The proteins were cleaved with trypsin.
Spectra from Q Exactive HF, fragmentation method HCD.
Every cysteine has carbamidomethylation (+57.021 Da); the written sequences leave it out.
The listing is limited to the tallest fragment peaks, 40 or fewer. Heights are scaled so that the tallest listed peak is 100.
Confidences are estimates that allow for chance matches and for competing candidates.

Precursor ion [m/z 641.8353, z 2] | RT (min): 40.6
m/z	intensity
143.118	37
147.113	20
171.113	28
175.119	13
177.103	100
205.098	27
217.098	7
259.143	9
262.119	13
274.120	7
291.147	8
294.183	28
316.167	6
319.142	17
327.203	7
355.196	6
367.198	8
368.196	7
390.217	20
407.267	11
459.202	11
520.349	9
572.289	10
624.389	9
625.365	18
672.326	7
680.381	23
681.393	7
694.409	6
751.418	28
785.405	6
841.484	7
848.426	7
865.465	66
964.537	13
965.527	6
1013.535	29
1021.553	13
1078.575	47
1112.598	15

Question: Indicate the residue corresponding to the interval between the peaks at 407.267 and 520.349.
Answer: Peak-to-peak difference 113.082; matches leucine or isoleucine (L/I), residue mass 113.084.

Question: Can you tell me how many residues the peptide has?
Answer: Length: 12 residues.

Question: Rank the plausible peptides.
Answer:
* GFGGVNACLIFK (99%)

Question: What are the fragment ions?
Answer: y1 at 147.113 | a2 at 177.103 | b2 at 205.098 | b3 at 262.119 | a4 at 291.147 | y2 at 294.183 | b4 at 319.142 | y3 at 407.267 | int. NACL at 459.202 | y4 at 520.349 | y5 at 680.381 | y6 at 751.418 | y7 at 865.465 | y8 at 964.537 | y9 at 1021.553 | y10 at 1078.575

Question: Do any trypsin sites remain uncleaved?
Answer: The peptide contains none.

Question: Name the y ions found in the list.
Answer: y1, y2, y3, y4, y5, y6, y7, y8, y9 and y10.

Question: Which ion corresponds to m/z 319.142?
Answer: Assignment for m/z 319.142: b4, i.e. the first 4 residues (GFGG), charge 1+.